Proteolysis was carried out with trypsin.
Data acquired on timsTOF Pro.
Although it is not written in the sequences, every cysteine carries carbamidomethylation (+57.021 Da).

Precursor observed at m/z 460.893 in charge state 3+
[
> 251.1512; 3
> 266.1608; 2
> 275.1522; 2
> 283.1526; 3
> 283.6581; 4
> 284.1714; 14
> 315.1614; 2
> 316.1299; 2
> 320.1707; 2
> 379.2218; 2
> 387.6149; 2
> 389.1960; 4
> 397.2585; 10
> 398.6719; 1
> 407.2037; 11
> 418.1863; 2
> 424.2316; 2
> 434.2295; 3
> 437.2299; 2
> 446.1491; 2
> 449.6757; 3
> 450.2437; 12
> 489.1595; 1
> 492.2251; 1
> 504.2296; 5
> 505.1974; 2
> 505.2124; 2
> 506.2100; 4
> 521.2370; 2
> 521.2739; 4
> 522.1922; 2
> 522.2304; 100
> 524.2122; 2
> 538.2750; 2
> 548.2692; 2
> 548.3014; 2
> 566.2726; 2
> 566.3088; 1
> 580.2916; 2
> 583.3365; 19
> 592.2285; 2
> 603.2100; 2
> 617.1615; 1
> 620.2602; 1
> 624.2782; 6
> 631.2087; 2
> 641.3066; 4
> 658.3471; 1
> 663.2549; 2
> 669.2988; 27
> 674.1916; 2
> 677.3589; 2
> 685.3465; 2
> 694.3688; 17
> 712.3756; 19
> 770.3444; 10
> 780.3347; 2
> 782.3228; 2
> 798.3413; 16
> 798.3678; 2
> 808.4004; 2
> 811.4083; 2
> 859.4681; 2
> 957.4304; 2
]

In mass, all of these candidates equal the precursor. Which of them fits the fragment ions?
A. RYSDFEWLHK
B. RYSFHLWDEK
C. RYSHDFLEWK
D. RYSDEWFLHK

Choose A, RYSDFEWLHK.

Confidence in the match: 99%
Peak identities: 284.1714 (y2) | 397.2585 (y3) | 583.3365 (y4) | 712.3756 (y5) | 320.1707 (b2) | 407.2037 (b3) | 522.2304 (b4) | 669.2988 (b5) | 798.3413 (b6) | 266.1608 (y2-H2O) | 566.3088 (y4-NH3) | 283.6581 (y4-NH3++) | 694.3688 (y5-H2O) | 389.1960 (b3-H2O) | 780.3347 (b6-H2O) | 641.3066 (a5) | 770.3444 (a6) | 251.1512 (LH internal) | 316.1299 (EW internal) | 437.2299 (WLH internal) | 566.2726 (EWLH internal)